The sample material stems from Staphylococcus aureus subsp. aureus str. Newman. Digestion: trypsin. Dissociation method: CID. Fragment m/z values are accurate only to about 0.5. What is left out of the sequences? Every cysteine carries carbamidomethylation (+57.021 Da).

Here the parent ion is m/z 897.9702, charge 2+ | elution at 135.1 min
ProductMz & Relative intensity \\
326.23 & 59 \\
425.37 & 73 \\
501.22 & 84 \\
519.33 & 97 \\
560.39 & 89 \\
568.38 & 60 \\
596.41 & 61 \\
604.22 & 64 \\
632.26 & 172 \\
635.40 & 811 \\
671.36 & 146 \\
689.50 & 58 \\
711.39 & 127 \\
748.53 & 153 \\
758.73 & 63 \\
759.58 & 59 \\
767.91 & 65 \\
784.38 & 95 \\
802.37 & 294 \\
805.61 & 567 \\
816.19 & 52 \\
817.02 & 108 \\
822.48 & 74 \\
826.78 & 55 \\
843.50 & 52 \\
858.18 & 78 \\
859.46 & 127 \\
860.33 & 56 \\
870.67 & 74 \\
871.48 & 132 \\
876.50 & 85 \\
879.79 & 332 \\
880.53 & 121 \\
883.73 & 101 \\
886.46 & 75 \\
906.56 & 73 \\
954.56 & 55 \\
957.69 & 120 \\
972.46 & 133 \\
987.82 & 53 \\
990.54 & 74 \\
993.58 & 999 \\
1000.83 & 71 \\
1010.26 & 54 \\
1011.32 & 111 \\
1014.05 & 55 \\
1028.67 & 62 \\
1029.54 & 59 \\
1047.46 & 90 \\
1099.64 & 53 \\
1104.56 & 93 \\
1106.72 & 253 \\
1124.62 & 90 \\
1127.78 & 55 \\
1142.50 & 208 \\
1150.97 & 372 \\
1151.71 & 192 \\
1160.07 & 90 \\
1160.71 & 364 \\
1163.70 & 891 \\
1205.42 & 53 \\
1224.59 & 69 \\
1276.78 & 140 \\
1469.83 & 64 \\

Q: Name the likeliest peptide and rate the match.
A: EMEEIGLSTGLPLVLHG, probability 99%

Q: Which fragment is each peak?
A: 326.23 y3, 425.37 y4, 501.22 b4-H2O, 519.33 b4, 604.22 a5, 632.26 b5, 635.40 y6, 671.36 b6-H2O, 748.53 y7, 767.91 y15++, 784.38 b7-H2O, 802.37 b7, 805.61 y8, 871.48 b8-H2O, 906.56 y9, 972.46 b9-H2O, 990.54 b9, 993.58 y10, 1047.46 b10, 1106.72 y11, 1142.50 b11-H2O, 1160.71 b11, 1163.70 y12, 1276.78 y13, 1469.83 b14